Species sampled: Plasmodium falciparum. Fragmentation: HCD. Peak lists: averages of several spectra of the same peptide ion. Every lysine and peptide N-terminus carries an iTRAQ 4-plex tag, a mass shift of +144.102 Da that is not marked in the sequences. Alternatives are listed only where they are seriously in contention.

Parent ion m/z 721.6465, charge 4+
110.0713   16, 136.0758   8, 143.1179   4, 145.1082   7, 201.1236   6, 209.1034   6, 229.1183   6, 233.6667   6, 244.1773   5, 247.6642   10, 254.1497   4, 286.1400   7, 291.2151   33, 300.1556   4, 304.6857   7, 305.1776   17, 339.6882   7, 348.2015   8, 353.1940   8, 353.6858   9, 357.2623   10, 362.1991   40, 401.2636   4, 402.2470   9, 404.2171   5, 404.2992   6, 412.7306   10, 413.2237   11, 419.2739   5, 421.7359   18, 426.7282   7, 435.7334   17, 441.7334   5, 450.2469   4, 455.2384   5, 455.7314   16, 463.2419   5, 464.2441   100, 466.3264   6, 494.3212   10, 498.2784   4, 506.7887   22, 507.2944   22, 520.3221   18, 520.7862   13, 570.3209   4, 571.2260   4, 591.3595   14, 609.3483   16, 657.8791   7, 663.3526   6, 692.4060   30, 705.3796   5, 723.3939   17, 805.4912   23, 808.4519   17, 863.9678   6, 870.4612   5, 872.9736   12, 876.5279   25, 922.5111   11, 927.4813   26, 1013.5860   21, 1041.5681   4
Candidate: VIHDNFGIVEGLMTTVHAITATQK 0.99
Formula: C123[13C]6H211N33[15N]2O37S; Calculated monoisotopic mass: 2882.5568 Da; Intensity explained: 82%; Bonds covered: 20 of 23
Peak annotations: 464.2441 (b7^2), 362.1991 (b5^2), 291.2151 (y1), 692.4060 (y5), 927.4813 (b7), 876.5279 (y7), 805.4912 (y6), 507.2944 (y8^2), 1013.5860 (y8), 520.3221 (y3), 435.7334 (b6^2), 723.3939 (b5), 808.4519 (y14^2), 305.1776 (b4^2), 455.7314 (b7-NH3^2), 609.3483 (b4), 110.0713 (imm H), 591.3595 (y4), 520.7862 (b8^2), 872.9736 (y15^2), 922.5111 (y16^2), 247.6642 (b3^2), 494.3212 (b3), 357.2623 (b2), 353.6858 (b5-NH3^2), 402.2470 (y2-NH3), 353.1940 (b5-H2O^2), 286.1400 (internal VEG), 657.8791 (y11^2), 145.1082 (intact tag), 426.7282 (b6-H2O^2), 201.1236 (internal TV), 209.1034 (internal HA), 466.3264 (a3), 229.1183 (internal VE), 663.3526 (b11^2), 863.9678 (y15-H2O^2), 419.2739 (y2), 244.1773 (b1), 870.4612 (b6), 455.2384 (b7-H2O^2), 705.3796 (b5-H2O), 300.1556 (internal EGL), 401.2636 (y2-H2O), 570.3209 (b9^2)